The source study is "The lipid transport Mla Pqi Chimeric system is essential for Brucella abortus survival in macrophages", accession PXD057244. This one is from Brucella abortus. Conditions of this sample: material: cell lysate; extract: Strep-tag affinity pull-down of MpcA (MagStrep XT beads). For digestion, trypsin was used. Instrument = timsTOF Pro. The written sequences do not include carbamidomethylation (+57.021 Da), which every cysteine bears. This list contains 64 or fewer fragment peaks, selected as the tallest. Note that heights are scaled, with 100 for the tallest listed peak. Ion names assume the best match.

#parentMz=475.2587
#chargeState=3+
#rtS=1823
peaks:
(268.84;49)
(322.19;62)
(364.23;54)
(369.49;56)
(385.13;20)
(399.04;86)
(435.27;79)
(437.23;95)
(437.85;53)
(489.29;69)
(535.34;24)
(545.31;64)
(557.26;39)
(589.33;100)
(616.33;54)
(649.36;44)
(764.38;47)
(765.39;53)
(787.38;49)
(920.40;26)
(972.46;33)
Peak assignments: 589.33 [y5], 364.23 [b3 +IHL], 435.27 [b4 +A], 649.36 [b6 +VD], 764.38 [b7 +D], 972.46 [y9-NH3], 322.19 [int(HLA)]
What it could be:
1. IHLAVDDATLAER 90%
Chemical formula: C61H102N18O21 | Calculated mass: 1422.7467 Da | Share of listed intensity explained: 36% | Cleavages seen: 5 of 12 | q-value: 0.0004 | From protein: Dihydroxy-acid dehydratase (ilvD, Q57FS2) | Measured neutral mass: 1422.754 Da | Order not fixed by the main ion series: I1-L3, V5-D6, T9-R13